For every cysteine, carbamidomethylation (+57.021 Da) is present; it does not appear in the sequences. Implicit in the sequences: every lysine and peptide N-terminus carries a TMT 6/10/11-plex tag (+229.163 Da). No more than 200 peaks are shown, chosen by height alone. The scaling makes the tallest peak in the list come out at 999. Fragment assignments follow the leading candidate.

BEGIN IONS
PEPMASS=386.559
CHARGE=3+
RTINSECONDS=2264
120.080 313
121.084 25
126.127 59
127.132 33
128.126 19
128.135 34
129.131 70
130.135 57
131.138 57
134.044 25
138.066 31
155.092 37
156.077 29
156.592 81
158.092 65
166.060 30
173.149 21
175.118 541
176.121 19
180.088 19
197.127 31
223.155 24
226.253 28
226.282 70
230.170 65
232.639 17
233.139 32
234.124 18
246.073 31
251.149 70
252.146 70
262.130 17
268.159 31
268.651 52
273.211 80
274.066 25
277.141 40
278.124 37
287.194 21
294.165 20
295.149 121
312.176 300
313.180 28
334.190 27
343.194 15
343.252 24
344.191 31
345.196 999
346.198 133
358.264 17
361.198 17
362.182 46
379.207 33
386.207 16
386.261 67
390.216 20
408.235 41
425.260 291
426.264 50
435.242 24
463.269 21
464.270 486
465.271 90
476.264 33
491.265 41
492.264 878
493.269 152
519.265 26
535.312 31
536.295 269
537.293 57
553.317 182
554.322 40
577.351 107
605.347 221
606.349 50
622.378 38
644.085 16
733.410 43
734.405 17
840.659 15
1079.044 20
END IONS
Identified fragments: 345.196 b1, 492.264 b2, 175.118 y1, 464.270 a2, 120.080 immonium F, 312.176 y2, 425.260 y3, 536.295 y4-NH3, 605.347 b3, 553.317 y4, 493.269 b2 isotope, 346.198 b1 isotope, 295.149 y2-NH3, 577.351 a3, 465.271 a2 isotope, 156.592 y2++, 251.149 int. LH, 129.131 reporter, 158.092 y1-NH3, 230.170 tag ion, 126.127 reporter, 130.135 reporter, 537.293 y4-NH3 isotope, 131.138 reporter, 268.651 y4-NH3++, 426.264 y3 isotope, 606.349 b3 isotope, 733.410 b4, 408.235 y3-NH3, 554.322 y4 isotope, 128.135 reporter, 379.207 int. QLH, 127.132 reporter, 535.312 y4-H2O, 313.180 y2 isotope, 121.084 immonium F isotope, 223.155 int. LH-CO, 294.165 y2-H2O, 128.126 reporter, 176.121 y1 isotope
Peptide call: DFLQLHR (99%)
PTMs: only the fixed ones
Calculated mass: 1156.6556 Da
Share of listed intensity explained: 83%
Cleavages seen: 6 of 6
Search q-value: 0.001
Observed mass: 1156.655 Da
Order not fixed by the main ion series: none

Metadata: The sample comes from Homo sapiens. Conditions of this sample: strain: SaOS-2; material: osteosarcoma cells; tmt mix: MST4 overexpression and empty vector control, three replicates each. Protein digestion was performed with trypsin. Spectra from Orbitrap Fusion, fragmentation method HCD.